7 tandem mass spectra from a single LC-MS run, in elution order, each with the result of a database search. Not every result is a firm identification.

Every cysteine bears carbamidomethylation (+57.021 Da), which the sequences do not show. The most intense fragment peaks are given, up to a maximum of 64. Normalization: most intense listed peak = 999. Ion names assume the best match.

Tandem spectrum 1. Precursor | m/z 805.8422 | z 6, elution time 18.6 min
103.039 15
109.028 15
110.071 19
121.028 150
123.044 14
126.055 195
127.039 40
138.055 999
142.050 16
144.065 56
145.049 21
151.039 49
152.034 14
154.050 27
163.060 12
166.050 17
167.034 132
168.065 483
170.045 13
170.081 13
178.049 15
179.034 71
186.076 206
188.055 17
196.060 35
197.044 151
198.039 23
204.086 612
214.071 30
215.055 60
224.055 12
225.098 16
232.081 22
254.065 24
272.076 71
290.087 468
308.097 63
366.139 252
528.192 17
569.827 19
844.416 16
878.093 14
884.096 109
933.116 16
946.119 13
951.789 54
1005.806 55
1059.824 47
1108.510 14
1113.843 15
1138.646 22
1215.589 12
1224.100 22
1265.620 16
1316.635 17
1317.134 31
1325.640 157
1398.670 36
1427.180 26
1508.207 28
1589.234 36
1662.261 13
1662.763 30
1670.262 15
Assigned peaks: none
Likeliest peptide: no reliable match
Observed mass: 4829.010 Da

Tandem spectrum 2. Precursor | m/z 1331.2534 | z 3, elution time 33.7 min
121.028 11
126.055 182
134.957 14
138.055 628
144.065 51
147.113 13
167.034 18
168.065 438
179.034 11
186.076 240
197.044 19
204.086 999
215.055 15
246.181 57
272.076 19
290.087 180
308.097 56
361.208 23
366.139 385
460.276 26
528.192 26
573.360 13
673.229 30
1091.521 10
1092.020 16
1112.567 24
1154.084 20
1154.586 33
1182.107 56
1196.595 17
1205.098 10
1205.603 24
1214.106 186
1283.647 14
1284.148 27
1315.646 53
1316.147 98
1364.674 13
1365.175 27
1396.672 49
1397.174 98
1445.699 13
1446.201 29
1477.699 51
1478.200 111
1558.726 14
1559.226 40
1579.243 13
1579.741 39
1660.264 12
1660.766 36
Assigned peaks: 147.113 -> y1; 246.181 -> y2; 361.208 -> y3; 460.276 -> y4; 573.360 -> y5; 138.055 -> HexNAc fragment oxonium; 144.065 -> HexNAc fragment oxonium; 168.065 -> HexNAc-2H2O oxonium; 186.076 -> HexNAc-H2O oxonium; 204.086 -> HexNAc oxonium; 290.087 -> NeuGc-H2O oxonium; 308.097 -> NeuGc oxonium; 366.139 -> HexHexNAc oxonium; 528.192 -> Hex2HexNAc oxonium; 1112.567 -> Y0++; 1214.106 -> Y1++; 1315.646 -> Y2++; 1396.672 -> Y3++; 1477.699 -> Y4++; 1558.726 -> Y5++; 1316.147 -> Y2++ isotope; 1397.174 -> Y3++ isotope; 1478.200 -> Y4++ isotope; 1559.226 -> Y5++ isotope
Likeliest peptide: IN[Glycan:HexNAc4Hex4NeuGc1]VSYTGERPSSNM[Oxidation]VIVDVK
Confidence in the match: 90%
Share of listed intensity explained: 84% | Backbone bonds with an ion: 5 of 19 | Observed mass: 3990.738 Da | Order taken from the database: I1-V15

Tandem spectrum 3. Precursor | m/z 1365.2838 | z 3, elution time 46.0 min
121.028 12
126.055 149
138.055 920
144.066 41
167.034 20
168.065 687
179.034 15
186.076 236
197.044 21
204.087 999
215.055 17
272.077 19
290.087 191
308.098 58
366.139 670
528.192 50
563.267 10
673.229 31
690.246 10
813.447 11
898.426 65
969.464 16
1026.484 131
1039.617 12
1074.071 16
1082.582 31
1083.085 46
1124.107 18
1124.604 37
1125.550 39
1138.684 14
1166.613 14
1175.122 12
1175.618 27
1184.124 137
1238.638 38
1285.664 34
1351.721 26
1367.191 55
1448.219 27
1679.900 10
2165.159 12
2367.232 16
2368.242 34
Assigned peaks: 563.267 -> y5; 898.426 -> y8; 969.464 -> y9; 1026.484 -> y10; 1125.550 -> y11; 1238.638 -> y12; 1351.721 -> y13; 1679.900 -> y16; 813.447 -> b8; 1039.617 -> b10; 1138.684 -> b11; 138.055 -> HexNAc fragment oxonium; 144.066 -> HexNAc fragment oxonium; 168.065 -> HexNAc-2H2O oxonium; 186.076 -> HexNAc-H2O oxonium; 204.087 -> HexNAc oxonium; 290.087 -> NeuGc-H2O oxonium; 308.098 -> NeuGc oxonium; 366.139 -> HexHexNAc oxonium; 528.192 -> Hex2HexNAc oxonium; 1082.582 -> Y0++; 1184.124 -> Y1++; 1285.664 -> Y2++; 2367.232 -> Y1; 1083.085 -> Y0++ isotope; 2368.242 -> Y1 isotope
Likeliest peptide: VN[Glycan:HexNAc4Hex5NeuGc1]GTLTQVLLVGAPTHDDVSK
Confidence in the match: 90%
Share of listed intensity explained: 90% | Backbone bonds with an ion: 8 of 20 | Observed mass: 4092.830 Da | Order taken from the database: V1-L5, T6-V8, P14-H16, D17-K21

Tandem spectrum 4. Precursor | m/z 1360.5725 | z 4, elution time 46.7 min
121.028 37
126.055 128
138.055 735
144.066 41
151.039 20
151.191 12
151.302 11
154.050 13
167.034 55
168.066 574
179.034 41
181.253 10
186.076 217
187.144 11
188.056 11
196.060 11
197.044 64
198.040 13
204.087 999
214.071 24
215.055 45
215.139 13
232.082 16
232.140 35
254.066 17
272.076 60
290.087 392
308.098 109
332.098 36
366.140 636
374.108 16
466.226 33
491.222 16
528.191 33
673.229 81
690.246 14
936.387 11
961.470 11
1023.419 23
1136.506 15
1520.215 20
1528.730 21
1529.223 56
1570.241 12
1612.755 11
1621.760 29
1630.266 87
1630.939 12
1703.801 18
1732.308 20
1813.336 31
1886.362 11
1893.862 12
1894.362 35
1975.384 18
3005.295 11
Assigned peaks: 232.140 -> y2; 491.222 -> y5; 936.387 -> y9; 1023.419 -> y10; 1136.506 -> y11; 215.139 -> b2; 187.144 -> a2; 138.055 -> HexNAc fragment oxonium; 144.066 -> HexNAc fragment oxonium; 168.066 -> HexNAc-2H2O oxonium; 186.076 -> HexNAc-H2O oxonium; 204.087 -> HexNAc oxonium; 290.087 -> NeuGc-H2O oxonium; 308.098 -> NeuGc oxonium; 366.140 -> HexHexNAc oxonium; 528.191 -> Hex2HexNAc oxonium; 1528.730 -> Y0++; 1630.266 -> Y1++; 1893.862 -> Y4++; 1529.223 -> Y0++ isotope; 1894.362 -> Y4++ isotope
Likeliest peptide: TLLSYYNQSAGGSHTIQVISGCEVGSDGR carrying about 2383 Da of N-glycan of unsettled composition
Confidence in the match: 90%
Observed mass: 5438.261 Da

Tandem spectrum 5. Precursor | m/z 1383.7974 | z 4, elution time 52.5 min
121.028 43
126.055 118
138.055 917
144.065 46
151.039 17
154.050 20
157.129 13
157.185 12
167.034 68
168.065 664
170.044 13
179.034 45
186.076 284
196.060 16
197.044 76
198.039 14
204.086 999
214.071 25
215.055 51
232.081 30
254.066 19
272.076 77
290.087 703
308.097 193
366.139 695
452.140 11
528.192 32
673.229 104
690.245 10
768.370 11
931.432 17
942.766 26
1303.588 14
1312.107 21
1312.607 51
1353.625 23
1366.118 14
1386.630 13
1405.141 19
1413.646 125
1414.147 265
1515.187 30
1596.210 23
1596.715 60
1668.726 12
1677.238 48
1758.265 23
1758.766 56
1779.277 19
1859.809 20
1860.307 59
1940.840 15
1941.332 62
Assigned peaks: none
Likeliest peptide: none found
Observed mass: 5531.160 Da

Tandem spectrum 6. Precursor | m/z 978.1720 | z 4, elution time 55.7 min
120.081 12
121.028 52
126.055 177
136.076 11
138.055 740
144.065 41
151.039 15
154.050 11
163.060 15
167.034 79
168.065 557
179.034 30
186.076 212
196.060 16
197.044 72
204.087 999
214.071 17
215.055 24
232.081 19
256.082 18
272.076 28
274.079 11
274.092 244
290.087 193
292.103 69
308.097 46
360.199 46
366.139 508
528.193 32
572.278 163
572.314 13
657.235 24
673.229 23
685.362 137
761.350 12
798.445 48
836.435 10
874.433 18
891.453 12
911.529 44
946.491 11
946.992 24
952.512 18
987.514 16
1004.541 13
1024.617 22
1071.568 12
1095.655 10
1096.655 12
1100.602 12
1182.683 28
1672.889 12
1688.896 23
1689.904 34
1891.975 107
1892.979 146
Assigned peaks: 360.199 -> y3; 572.278 -> y5; 685.362 -> y6; 798.445 -> y7; 911.529 -> y8; 1024.617 -> y9; 1095.655 -> y10; 1182.683 -> y11; 891.453 -> b9; 1004.541 -> b10; 761.350 -> b8-NH3; 874.433 -> b9-NH3; 987.514 -> b10-NH3; 1100.602 -> b11-NH3; 138.055 -> HexNAc fragment oxonium; 144.065 -> HexNAc fragment oxonium; 168.065 -> HexNAc-2H2O oxonium; 186.076 -> HexNAc-H2O oxonium; 204.087 -> HexNAc oxonium; 274.092 -> NeuAc-H2O oxonium; 290.087 -> NeuGc-H2O oxonium; 292.103 -> NeuAc oxonium; 308.097 -> NeuGc oxonium; 366.139 -> HexHexNAc oxonium; 528.193 -> Hex2HexNAc oxonium; 657.235 -> HexHexNAcNeuAc oxonium; 946.491 -> Y1++; 1688.896 -> Y0; 1891.975 -> Y1; 136.076 -> Imm-Y; 946.992 -> Y1++ isotope; 1096.655 -> y10 isotope; 1689.904 -> Y0 isotope; 1892.979 -> Y1 isotope
Likeliest peptide: YTGN[Glycan:HexNAc4Hex5NeuAc1NeuGc1]ASALLILPDQGR
Confidence in the match: 90%
Share of listed intensity explained: 87% | Backbone bonds with an ion: 8 of 15 | Observed mass: 3908.659 Da | Order taken from the database: Y1-A5, P12-D13, Q14-R16

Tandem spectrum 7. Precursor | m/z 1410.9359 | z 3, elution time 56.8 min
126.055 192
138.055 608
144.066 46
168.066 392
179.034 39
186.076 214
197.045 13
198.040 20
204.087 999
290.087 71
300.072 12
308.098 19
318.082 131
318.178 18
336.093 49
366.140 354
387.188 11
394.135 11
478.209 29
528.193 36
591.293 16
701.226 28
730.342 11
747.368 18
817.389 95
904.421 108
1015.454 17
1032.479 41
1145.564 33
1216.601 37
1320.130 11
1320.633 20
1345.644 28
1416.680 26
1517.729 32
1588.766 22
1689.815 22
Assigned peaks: none
Likeliest peptide: unidentified
Observed mass: 4229.786 Da

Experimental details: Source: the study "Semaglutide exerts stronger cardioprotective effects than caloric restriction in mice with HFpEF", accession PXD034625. Derived from Mus musculus. Proteins from plasma digested with trypsin, peptides fractionated offline (Dionex Ultimate 3000), separated by Easy-nLC 1200 and measured on Orbitrap Exploris 480 or Q Exactive HF; DDA library runs, DIA for samples. Experimental condition: material: blood plasma. Protease: trypsin. How were the ions fragmented? By HCD.